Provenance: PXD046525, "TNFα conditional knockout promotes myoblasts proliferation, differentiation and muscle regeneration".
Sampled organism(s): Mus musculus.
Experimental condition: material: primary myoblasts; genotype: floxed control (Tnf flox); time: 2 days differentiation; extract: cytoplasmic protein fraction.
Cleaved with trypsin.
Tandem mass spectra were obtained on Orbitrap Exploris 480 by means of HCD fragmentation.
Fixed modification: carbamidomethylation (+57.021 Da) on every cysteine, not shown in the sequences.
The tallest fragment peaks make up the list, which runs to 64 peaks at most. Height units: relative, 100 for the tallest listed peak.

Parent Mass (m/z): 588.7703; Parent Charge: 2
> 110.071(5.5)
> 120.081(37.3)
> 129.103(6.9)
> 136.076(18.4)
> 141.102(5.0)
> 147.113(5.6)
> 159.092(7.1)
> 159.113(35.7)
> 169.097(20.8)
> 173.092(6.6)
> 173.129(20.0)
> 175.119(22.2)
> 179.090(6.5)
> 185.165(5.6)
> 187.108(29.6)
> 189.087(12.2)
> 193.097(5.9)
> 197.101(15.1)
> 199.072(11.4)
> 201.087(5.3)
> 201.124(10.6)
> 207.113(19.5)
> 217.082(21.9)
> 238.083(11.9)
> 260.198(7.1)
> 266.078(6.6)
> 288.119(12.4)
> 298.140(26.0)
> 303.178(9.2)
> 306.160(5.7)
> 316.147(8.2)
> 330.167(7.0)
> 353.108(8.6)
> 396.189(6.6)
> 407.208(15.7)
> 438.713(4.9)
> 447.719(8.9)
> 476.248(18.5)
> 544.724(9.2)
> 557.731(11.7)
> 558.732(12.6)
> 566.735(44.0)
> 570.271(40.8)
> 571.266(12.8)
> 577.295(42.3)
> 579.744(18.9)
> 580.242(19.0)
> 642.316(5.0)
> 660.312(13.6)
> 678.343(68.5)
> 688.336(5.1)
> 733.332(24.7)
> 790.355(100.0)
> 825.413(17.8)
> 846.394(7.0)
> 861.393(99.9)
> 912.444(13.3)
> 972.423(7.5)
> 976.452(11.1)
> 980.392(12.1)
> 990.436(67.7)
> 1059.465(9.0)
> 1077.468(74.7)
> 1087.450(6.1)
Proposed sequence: VSEAGYYTMR
Posterior probability: 0.99
Molecular formula: C51H77N13O17S
Share of listed intensity explained: 54%
Backbone bonds with an ion: 9 of 9
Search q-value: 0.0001
Protein match: Platelet-derived growth factor receptor beta (Pdgfrb, P05622)
Residues: 387-396
Species: Mus musculus
Peaks accounted for:
Imm-Y: 136.076
a2: 159.113
b2-H2O: 169.097
internal EA-CO: 173.092
y1: 175.119
b2: 187.108
internal SE-CO: 189.087
internal SE-H2O: 199.072
internal EA: 201.087
internal SE: 217.082
internal SEA: 288.119
b3-H2O: 298.140
y2: 306.160
b3: 316.147
y3: 407.208
y4: 570.271
y5: 733.332
y6: 790.355
y7: 861.393
y8-H2O: 972.423
y8: 990.436
y9-H2O: 1059.465
y9: 1077.468